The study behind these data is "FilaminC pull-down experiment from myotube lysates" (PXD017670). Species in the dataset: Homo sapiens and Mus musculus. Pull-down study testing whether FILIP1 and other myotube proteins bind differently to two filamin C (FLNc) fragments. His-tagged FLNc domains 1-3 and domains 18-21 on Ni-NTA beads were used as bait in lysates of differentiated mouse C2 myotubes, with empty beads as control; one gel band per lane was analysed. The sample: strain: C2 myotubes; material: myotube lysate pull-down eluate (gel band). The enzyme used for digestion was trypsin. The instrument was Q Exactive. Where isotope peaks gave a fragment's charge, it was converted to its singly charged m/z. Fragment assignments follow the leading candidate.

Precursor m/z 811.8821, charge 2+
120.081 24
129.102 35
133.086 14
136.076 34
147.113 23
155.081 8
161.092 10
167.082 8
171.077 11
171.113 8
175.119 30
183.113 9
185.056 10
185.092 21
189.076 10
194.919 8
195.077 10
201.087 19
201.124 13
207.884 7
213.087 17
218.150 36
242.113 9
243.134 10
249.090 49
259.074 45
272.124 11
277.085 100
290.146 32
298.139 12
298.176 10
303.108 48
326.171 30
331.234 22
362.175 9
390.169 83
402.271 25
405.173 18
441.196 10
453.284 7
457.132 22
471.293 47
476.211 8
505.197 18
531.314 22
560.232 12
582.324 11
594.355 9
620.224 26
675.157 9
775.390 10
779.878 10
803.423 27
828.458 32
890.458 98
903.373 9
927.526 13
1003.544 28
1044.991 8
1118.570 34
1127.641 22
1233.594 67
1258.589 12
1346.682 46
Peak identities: y1 +K 147.11; y2 +A 218.15; y3 +I 331.23; y4 +A 402.27; y5 +E 531.31; y8 +SNA 803.42; y9 +S 890.46; y10 +L 1003.54; y11 +D 1118.57; y12 +D 1233.59; y13 +I 1346.68; b2 +M[+15.9949]E 277.09; b3 +I 390.17; b4 +D 505.20; b5 +D 620.22; y1-H2O 129.10; y2-NH3 201.12; b2-CH4SO 213.09; b2-H2O 259.07; b3-CH4SO 326.17; b4-CH4SO 441.20; a2 249.09; a3 362.18; AE internal 201.09; EI internal 243.13; AEA internal 272.12
Proposed sequence: M[+15.9949]EIDDLSSNAEAIAK (99%)
Modifications: oxidation on M1; Calculated monoisotopic mass: 1621.7505 Da; Precursor mass error: -0.5 ppm; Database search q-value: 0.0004; Organism: Mus musculus; Precursor neutral mass: 1621.750 Da; Stretches of unproven order: M1-E2, S8-A10